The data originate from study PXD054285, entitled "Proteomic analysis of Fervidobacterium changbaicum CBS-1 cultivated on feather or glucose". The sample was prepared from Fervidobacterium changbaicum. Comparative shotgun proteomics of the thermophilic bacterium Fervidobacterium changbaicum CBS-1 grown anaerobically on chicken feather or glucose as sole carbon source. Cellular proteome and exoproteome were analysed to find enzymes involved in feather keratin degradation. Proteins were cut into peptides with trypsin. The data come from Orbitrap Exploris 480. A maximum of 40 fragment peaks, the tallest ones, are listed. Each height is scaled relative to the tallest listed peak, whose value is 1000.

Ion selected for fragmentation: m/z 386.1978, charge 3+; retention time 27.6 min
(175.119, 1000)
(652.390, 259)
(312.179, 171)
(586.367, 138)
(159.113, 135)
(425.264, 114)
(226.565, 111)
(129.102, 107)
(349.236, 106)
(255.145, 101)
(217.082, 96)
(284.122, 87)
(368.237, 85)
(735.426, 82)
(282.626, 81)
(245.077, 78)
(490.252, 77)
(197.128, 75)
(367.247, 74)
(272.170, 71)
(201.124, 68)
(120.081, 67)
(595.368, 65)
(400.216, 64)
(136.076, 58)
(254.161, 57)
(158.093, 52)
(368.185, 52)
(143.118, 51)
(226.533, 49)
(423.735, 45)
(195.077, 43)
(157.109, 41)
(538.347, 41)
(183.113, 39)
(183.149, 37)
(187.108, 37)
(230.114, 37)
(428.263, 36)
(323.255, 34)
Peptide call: IDEM[Oxidation]GGLIHR
Assignment confidence: very high
Lower-ranked matches: none in contention
Modified residues: oxidation on M4
Elemental formula: C48H81N15O16S
Explained intensity: 53%
Source protein: Oxidoreductase (CBS1_07700, A0ABX5QU12)
Neutral mass: 1155.572 Da
Order not shown by the fragments: I1-E3
Peak identities: y1 at 175.119; y6 at 652.390; y2 at 312.179; y3 at 425.264; internal DE-CO at 217.082; y7-CH4SO at 735.426; internal DE at 245.077; a2 at 201.124; y5 at 595.368; y7^2+ at 400.216; y1-NH3 at 158.093; y1-H2O at 157.109; y4 at 538.347